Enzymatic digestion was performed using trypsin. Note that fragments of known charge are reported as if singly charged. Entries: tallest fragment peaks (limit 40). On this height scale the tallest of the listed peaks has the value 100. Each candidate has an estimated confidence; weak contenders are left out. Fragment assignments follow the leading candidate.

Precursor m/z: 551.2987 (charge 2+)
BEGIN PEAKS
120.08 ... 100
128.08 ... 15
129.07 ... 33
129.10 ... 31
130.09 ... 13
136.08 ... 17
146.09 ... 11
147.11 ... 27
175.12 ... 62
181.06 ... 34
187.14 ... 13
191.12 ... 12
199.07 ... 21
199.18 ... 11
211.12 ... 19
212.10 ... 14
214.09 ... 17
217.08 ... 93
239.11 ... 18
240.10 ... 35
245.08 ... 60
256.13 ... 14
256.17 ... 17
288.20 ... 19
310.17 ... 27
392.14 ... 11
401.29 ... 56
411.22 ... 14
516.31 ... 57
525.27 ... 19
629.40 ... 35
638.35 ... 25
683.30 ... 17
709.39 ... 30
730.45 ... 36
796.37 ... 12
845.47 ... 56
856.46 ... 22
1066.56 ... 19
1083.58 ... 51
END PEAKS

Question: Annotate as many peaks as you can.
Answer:
175.12	y1 +R
288.20	y2 +I
401.29	y3 +L
516.31	y4 +D
629.40	y5 +L
730.45	y6 +T
845.47	y7 +D
239.11	b2-H2O
240.10	b2-NH3
683.30	b6-H2O

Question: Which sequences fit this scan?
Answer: QQDTLDLIR
P(correct): 99%

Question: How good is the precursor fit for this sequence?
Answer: Calculation gives m/z 551.2986, hence an error of +0.2 ppm.